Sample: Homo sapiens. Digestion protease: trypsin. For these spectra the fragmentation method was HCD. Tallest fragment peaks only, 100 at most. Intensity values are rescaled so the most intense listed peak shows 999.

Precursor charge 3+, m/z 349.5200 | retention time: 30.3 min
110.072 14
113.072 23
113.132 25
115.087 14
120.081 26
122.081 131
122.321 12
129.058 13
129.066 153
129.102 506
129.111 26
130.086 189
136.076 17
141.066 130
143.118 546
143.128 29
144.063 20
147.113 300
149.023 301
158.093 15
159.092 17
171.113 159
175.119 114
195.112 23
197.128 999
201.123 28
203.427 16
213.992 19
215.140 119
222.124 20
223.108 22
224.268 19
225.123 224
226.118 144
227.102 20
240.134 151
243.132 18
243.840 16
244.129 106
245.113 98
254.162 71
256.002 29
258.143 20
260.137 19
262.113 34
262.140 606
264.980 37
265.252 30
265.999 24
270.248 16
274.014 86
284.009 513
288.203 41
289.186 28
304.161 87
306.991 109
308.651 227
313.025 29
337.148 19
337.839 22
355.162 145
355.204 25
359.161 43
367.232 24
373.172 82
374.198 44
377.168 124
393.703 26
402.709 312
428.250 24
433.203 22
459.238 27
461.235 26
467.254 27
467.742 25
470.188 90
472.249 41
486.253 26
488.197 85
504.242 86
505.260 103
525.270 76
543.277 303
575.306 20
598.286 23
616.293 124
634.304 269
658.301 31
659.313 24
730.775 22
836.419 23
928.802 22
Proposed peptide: ELGLEKDDK
Reliability: 0.90
PTMs: none
Molecular formula: C44H75N11O18
Monoisotopic mass: 1045.5292 Da
Precursor mass error: +8.6 ppm
Bond coverage: 7 of 8
Interpreted peaks:
ion	m/z
y1-H2O	129.102
y1-NH3	130.086
y1	147.113
a2	215.140
b2-H2O	225.123
b2	243.132
y2-H2O	244.129
y2-NH3	245.113
y2	262.140
y5-H2O^2+	308.651
int(EKD-H2O)	355.162
int(EKD)	373.172
y6^2+	374.198
y3	377.168
y7-H2O^2+	393.703
y7^2+	402.709
int(GLEK)	428.250
int(LEKD)	486.253
int(EKDD)	488.197
y4	505.260
y5-H2O	616.293
y5	634.304